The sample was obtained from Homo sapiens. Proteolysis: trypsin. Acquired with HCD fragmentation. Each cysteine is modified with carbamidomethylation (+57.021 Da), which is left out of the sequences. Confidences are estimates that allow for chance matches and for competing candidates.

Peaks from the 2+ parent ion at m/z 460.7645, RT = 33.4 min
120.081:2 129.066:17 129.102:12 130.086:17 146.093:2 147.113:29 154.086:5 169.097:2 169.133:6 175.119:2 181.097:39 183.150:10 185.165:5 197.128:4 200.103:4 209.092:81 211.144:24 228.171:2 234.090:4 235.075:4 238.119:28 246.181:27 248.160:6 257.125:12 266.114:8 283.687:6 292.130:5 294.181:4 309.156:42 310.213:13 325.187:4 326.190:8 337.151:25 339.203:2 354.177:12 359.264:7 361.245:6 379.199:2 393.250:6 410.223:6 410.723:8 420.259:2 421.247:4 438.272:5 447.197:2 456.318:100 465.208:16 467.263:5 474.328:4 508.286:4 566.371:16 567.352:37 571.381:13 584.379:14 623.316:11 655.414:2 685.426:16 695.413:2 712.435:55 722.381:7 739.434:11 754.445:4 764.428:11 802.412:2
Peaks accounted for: 147.11 is y(1) +K; 246.18 is y(2) +V; 359.26 is y(3) +L; 456.32 is y(4) +P; 584.38 is y(5) +Q; 655.41 is y(6) +A; 712.44 is y(7) +G; 209.09 is b(2) +[Gln->pyro-Glu]-QP; 266.11 is b(3) +G; 337.15 is b(4) +A; 465.21 is b(5) +Q; 129.10 is y(1)-H2O; 130.09 is y(1)-NH3; 228.17 is y(2)-H2O; 567.35 is y(5)-NH3; 695.41 is y(7)-NH3; 447.20 is b(5)-H2O; 181.10 is a(2); 238.12 is a(3); 309.16 is a(4); 129.07 is internal-GA; 183.15 is internal-PL-CO; 200.10 is internal-AQ; 211.14 is internal-PL; 257.13 is internal-GAQ; 310.21 is internal-PLV; 339.20 is internal-QPL; 354.18 is internal-PGAQ; 438.27 is internal-QPLV
Suggested sequence: [Gln->pyro-Glu]-QPGAQPLVK
Probability correct: 99%
Modified residues: cyclisation to pyroglutamate on the N-terminus; Elemental formula: C42H69N11O12; Calculated monoisotopic mass: 919.5127 Da; Precursor error: +1.9 ppm; Explained intensity: 76%; Backbone bonds with an ion: 7 of 8; Source protein: Zinc finger and BTB domain-containing protein 42 (ZBTB42, B2RXF5); Protein positions: 216-224; Protein's organism: Homo sapiens; Precursor neutral mass: 919.514 Da; Residues whose order the peaks leave open: Q1-P2